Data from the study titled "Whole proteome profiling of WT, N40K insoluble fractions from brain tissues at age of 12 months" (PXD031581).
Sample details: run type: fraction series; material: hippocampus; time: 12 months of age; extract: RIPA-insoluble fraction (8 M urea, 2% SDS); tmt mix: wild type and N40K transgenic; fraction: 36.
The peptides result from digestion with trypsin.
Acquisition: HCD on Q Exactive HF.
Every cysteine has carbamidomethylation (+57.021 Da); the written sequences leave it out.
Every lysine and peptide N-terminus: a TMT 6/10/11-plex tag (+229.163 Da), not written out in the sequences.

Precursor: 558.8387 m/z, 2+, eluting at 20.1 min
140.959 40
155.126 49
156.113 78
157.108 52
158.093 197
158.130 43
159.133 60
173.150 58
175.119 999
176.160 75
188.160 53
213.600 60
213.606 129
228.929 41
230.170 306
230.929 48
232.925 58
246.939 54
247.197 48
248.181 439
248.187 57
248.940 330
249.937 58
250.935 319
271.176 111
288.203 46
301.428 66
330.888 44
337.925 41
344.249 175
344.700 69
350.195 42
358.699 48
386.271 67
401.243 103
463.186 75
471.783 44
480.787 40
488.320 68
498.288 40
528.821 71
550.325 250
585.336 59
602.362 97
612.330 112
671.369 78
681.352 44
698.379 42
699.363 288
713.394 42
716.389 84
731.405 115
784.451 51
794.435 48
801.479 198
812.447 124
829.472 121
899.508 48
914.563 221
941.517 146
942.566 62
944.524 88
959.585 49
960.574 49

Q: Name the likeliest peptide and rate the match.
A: RENSLLR (high, 99%)

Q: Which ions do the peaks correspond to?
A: 157.108 [y1-H2O] | 158.093 [y1-NH3] | 175.119 [y1] | 230.170 [tag ion] | 271.176 [y2-NH3] | 288.203 [y2] | 358.699 [b4++] | 386.271 [b1] | 471.783 [b6++] | 488.320 [y4] | 498.288 [b2-NH3] | 550.325 [p-NH3++] | 585.336 [y5-NH3] | 602.362 [y5] | 612.330 [b3-NH3] | 698.379 [b4-H2O] | 699.363 [b4-NH3] | 713.394 [y6-H2O] | 716.389 [b4] | 731.405 [y6] | 801.479 [a5] | 812.447 [b5-NH3] | 829.472 [b5] | 914.563 [a6] | 942.566 [b6]

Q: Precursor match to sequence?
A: From the calculated m/z, 558.8380, an error of +1.3 ppm follows.

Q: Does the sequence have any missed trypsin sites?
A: The count is 1, after R1.